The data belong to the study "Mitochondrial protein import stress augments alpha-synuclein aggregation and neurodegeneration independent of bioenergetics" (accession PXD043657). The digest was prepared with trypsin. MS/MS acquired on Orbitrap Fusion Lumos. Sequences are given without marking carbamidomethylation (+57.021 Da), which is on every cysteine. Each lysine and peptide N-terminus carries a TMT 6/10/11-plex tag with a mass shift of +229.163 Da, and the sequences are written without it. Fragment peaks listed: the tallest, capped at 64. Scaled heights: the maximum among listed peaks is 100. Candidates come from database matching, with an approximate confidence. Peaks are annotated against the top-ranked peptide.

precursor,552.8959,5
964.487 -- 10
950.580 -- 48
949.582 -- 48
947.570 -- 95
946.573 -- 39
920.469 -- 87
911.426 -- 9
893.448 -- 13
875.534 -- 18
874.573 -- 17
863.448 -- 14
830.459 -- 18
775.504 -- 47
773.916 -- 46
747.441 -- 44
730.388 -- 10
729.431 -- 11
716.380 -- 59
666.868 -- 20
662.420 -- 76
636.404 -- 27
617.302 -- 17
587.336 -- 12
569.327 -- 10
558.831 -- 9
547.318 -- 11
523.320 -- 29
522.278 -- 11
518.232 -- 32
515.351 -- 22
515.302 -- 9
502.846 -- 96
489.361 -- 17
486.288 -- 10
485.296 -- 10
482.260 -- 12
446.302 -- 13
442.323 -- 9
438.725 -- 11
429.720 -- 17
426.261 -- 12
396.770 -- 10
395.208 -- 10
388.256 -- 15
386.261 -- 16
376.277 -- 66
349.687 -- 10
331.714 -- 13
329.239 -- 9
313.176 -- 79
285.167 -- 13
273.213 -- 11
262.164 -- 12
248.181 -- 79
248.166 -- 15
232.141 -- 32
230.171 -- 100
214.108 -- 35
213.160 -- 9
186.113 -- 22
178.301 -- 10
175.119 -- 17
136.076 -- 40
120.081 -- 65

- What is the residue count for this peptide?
  The peptide is 23 residues long.

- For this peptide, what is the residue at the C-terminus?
  It is arginine (R).

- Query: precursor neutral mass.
  2759.443 Da, i.e. (m/z − 1.00728) × 5.

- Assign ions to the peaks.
  175.119 y1+ +R
232.141 y2+ +G
518.232 y5+ +GND
617.302 y6+ +V
730.388 y7+ +I
893.448 y8+ +Y
964.487 y9+ +A
329.239 b1+ +V
386.261 b2+ +G
523.320 b3+ +H
262.164 b3++
636.404 b4+ +I
485.296 b7++ +PVH
558.831 b8++ +F
666.868 b10++ +TD
773.916 b12++ +VD
830.459 b13++ +L
120.081 Imm-F
136.076 Imm-Y
230.171 cleaved tag

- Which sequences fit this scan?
  - VGHIPVHFTDVDLHAYIVGNDGR	0.99

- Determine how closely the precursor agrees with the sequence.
  The computed m/z is 552.8942; the error is therefore +3.1 ppm.

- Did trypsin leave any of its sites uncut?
  No.

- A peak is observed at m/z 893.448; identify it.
  The annotation at m/z 893.448 is y8+, which stands for the last 8 residues (YIVGNDGR), charge 1+.

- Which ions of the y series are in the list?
  y1, y2, y5, y6, y7, y8 and y9.